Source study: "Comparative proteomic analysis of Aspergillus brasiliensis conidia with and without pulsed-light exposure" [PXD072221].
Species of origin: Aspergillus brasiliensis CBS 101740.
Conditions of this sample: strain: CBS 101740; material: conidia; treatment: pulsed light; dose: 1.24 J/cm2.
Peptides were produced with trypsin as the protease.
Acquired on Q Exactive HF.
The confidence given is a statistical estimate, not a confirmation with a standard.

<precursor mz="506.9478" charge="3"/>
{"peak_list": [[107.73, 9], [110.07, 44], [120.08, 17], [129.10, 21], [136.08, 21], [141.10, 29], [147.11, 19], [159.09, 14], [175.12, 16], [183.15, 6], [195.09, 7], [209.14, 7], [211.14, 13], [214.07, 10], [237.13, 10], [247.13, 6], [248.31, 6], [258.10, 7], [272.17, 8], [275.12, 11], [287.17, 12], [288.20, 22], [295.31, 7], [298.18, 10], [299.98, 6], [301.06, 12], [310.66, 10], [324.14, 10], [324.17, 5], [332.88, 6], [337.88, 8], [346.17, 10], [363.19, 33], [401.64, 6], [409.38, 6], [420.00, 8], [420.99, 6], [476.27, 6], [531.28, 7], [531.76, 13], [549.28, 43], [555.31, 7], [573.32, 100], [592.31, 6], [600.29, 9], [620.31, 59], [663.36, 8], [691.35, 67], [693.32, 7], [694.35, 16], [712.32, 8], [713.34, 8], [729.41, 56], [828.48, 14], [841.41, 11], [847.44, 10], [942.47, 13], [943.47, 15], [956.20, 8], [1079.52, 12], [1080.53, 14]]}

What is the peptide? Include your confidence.
HVSPAGAAVGVPLSEK
Conf.: 0.99

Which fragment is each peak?
y1+ = 147.11; y3+ = 363.19; y4+ = 476.27; y5+ = 573.32; y5++ = 287.17; y7+ = 729.41; y8+ = 828.48; b2+ = 237.13; b6+ = 549.28; b7+ = 620.31; b7++ = 310.66; b8+ = 691.35; b10+ = 847.44; y1-H2O+ = 129.10; y5-H2O+ = 555.31; a2+ = 209.14; a8+ = 663.36; internal-PL-CO = 183.15; internal-PL = 211.14; internal-PLS = 298.18; Imm-H = 110.07

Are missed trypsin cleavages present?
It has none.

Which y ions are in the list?
y1, y3, y4, y5, y7 and y8.